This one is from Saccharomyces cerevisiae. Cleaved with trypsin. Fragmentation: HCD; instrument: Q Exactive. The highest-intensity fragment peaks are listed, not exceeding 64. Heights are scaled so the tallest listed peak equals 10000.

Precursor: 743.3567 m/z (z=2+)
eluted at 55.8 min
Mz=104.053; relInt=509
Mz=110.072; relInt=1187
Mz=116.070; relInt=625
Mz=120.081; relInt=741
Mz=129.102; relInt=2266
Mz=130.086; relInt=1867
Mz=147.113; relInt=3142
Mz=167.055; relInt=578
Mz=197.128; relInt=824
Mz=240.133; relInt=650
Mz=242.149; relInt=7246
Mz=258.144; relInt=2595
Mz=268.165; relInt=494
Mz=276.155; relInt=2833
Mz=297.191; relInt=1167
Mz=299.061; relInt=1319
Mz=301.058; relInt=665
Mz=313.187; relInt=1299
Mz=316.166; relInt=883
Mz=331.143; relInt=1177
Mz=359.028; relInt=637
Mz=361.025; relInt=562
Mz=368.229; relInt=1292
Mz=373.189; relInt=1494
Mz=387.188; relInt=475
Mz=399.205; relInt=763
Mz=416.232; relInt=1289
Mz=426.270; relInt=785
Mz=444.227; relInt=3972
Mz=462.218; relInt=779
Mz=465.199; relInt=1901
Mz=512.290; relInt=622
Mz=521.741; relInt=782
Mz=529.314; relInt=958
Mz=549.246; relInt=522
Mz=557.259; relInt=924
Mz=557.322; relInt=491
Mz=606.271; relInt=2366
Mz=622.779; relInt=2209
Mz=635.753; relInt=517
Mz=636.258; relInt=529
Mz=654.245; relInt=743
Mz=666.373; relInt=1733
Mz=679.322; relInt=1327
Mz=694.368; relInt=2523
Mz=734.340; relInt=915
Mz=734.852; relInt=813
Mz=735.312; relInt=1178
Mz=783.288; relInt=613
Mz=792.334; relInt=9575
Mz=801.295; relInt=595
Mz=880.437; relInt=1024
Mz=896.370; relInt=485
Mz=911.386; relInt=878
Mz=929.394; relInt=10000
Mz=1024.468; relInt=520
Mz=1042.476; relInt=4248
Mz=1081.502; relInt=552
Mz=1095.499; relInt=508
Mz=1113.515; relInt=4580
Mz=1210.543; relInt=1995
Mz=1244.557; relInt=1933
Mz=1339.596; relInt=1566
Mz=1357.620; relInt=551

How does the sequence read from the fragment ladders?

The 2+ precursor at m/z 743.3567 corresponds to a neutral mass of 1484.699 Da.

Series: y; read from: C-terminus; start: water plus a proton (19.018):
y1 147.113: +128.095 = K
y2 276.155: +129.042 = E
y(n) 462.218: +186.063 = a mass that would fit W, or A + D, or E + G
y(n) 549.246: +87.028 = S
y(n) 606.271: +57.025 = G
y(n) 735.312: +129.041 = E
y(n) 792.334: +57.022 = G
y(n) 929.394: +137.060 = H
y(n) 1042.476: +113.082 = L/I
y(n) 1113.515: +71.039 = A
y(n) 1244.557: +131.042 = M
Gap from the last y ion to MH+: 241.15 = a mass that would fit L/I + Q

b ladder, starting at 1.007 for a proton, read from the N-terminus:
b(n) 242.149: +241.142 = a mass that would fit L/I + Q
b(n) 373.189: +131.040 = M
b(n) 444.227: +71.038 = A
b(n) 694.368: +250.141 = a mass that would fit H + L/I
b(n) 880.437: +186.069 = a mass that would fit W, or A + D, or E + G
b(n) 1081.502: +201.065 = a mass that would fit N + S
b(n) 1210.543: +129.041 = E
b(n) 1339.596: +129.053 = E
Delta (MH+ - H2O - last b): 128.10 = K

From b 1081.502, y 462.218 and the neutral mass: 57.01 = G

What the steps support is [gap 241.142]MALHGEGSGEEK; they leave the rest open. Each L may be isoleucine.

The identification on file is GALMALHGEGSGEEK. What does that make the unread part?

241.142 Da is GAL, whose residues add up to 241.143.
Calculated mass 1484.693 Da; observed 1484.699 Da.

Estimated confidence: firm, 99%
Fragment annotation:
104.053 imm. M
110.072 imm. H
129.102 y1-18
130.086 y1-17
147.113 y1
242.149 b3
258.144 y2-18
276.155 y2
316.166 ALM internal
373.189 b4
387.188 y3-18
416.232 a5
444.227 b5
462.218 y4
465.199 y9^2
521.741 y10^2
549.246 y5
557.259 y11^2
606.271 y6
622.779 y12^2
666.373 a7
679.322 y13^2
694.368 b7
734.340 prec-18^2
735.312 y7
792.334 y8
880.437 b9
911.386 y9-18
929.394 y9
1042.476 y10
1081.502 b12
1095.499 y11-18
1113.515 y11
1210.543 b13
1244.557 y12
1339.596 b14